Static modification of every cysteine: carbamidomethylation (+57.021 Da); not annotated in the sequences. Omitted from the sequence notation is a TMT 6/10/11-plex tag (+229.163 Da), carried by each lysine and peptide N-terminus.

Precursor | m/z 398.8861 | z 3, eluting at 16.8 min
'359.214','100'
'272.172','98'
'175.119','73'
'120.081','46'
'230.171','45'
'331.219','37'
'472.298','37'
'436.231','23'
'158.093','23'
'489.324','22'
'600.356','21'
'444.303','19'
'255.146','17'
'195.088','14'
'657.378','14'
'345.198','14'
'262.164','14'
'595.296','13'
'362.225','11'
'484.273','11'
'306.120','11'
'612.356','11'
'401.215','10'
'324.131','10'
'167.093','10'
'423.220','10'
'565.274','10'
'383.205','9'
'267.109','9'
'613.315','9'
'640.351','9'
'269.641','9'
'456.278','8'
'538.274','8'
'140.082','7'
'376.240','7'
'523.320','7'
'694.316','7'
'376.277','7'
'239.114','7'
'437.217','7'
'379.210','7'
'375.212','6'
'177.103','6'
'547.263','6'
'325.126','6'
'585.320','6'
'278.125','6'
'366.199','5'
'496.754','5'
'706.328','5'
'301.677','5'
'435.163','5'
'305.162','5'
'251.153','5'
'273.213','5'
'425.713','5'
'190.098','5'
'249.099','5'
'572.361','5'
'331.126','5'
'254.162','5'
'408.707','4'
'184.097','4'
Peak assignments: [(158.093, "y1-NH3"), (167.093, "int. GH-CO"), (175.119, "y1"), (195.088, "int. GH"), (230.171, "whole tag"), (239.114, "int. HE-CO"), (249.099, "int. HE-H2O"), (254.162, "y2-H2O"), (255.146, "y2-NH3"), (267.109, "int. HE"), (269.641, "y4^2"), (272.172, "y2"), (306.120, "int. GHE-H2O"), (324.131, "int. GHE"), (331.219, "a1"), (359.214, "b1"), (383.205, "y3-H2O"), (401.215, "y3"), (444.303, "a2"), (472.298, "b2"), (538.274, "y4"), (572.361, "a3"), (595.296, "y5"), (600.356, "b3"), (640.351, "b4-NH3"), (657.378, "b4"), (706.328, "y6-NH3")]
Interpretation: EIQGHEPR (prob. 99%)
Modified residues: only the fixed ones
Elemental formula: C48[13C]4H84N15[15N]O16
Error: +0.7 ppm
Bonds covered: 7 of 7
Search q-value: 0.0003
From protein: Spectrin beta chain (Sptbn2, Q68FG2)
Location: 1536-1543
Measured neutral mass: 1193.636 Da
Probably co-isolated: DREEGGFR (3+), giving y3 379.210, y4 436.231, y5 565.274, y6 694.316

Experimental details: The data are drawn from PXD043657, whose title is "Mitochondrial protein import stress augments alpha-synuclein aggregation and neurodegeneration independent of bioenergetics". The origin of the sample is Mus musculus. Sample conditions: material: spinal cord, Triton X-100 insoluble fraction; extract: 0.5% Triton X-100 insoluble fraction. The proteins underwent trypsin digestion. Source instrument: Orbitrap Fusion Lumos.